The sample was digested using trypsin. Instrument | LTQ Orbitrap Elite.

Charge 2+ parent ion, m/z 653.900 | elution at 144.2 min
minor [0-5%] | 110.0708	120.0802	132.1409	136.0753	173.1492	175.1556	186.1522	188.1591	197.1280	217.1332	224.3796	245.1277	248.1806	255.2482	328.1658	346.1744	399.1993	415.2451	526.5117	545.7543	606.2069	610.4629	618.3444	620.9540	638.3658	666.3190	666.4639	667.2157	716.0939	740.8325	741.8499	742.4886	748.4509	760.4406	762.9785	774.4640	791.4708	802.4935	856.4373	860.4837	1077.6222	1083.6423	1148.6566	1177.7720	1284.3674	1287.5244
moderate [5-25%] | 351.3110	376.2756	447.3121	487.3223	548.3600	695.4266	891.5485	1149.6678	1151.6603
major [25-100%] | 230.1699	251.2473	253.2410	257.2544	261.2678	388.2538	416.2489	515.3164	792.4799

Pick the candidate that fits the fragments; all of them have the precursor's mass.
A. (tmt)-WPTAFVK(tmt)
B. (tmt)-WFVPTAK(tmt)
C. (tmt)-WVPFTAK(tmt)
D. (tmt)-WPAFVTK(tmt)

C fits best. The counts of b and y ions that match are 3 for A, 6 for B, 9 for C and 3 for D.

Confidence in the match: firm
Explained peaks: 376.2756 = y1+ | 447.3121 = y2+ | 548.3600 = y3+ | 695.4266 = y4+ | 792.4799 = y5+ | 891.5485 = y6+ | 416.2489 = b1+ | 515.3164 = b2+ | 860.4837 = b5+ | 774.4640 = y5-H2O+ | 388.2538 = a1+ | 487.3223 = a2+ | 197.1280 = internal VP | 217.1332 = internal PF-CO | 245.1277 = internal PF | 328.1658 = internal PFT-H2O | 346.1744 = internal PFT | 120.0802 = imm(F) | 230.1699 = tag ion